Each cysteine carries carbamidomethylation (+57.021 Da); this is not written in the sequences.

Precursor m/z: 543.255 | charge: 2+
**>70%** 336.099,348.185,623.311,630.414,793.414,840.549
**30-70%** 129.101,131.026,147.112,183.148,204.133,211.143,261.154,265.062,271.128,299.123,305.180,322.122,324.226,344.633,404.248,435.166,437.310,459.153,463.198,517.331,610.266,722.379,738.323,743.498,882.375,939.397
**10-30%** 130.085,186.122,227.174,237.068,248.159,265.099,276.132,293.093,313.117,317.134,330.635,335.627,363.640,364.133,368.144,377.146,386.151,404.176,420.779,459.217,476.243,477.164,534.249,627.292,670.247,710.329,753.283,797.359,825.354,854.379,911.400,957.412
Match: unassigned
Measured neutral mass: 1084.495 Da

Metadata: enzyme=trypsin. MS instrument: Orbitrap Fusion Lumos | fragmentation: HCD.